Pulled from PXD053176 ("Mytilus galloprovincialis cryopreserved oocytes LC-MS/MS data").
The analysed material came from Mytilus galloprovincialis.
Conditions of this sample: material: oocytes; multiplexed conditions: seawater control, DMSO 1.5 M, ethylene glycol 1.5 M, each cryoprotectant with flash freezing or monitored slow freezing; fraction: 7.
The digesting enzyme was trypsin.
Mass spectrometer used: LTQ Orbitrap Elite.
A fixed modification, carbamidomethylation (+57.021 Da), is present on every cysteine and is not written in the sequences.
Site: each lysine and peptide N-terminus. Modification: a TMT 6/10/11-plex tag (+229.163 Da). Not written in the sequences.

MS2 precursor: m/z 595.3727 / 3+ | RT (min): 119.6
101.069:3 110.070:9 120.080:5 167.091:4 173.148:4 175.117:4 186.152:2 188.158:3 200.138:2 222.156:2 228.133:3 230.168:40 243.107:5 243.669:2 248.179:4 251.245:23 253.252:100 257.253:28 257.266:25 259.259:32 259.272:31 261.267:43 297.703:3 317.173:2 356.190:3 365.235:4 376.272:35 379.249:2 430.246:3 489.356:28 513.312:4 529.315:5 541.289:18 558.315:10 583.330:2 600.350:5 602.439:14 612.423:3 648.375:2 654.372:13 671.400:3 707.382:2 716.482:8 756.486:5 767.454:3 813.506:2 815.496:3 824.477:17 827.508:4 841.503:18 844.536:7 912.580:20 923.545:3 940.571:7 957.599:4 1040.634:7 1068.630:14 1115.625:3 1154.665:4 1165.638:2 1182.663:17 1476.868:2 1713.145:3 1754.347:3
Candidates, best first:
1. GRDLIGVQNLIK (prob. 0.99)
Calculated monoisotopic mass: 1783.1085 Da
Mass error: -6.9 ppm
Cleavages seen: 8 of 11
Protein's organism: Mytilus galloprovincialis
Stretches of unproven order: G1-D3, I5-G6
Fragment annotation: {"imm(Q)": 101.069, "cleaved tag": 230.168, "int QNL": 356.190, "y1": 376.272, "y2": 489.356, "b3-NH3": 541.289, "b3": 558.315, "b9-NH3++": 583.330, "y3": 602.439, "b10++": 648.375, "b4-NH3": 654.372, "b4": 671.400, "y4": 716.482, "b5-NH3": 767.454, "a6": 813.506, "b6-NH3": 824.477, "y5-NH3": 827.508, "b6": 841.503, "y5": 844.536, "a7": 912.580, "b7-NH3": 923.545, "b7": 940.571, "a8": 1040.634, "b8": 1068.630, "b9-NH3": 1165.638, "b9": 1182.663}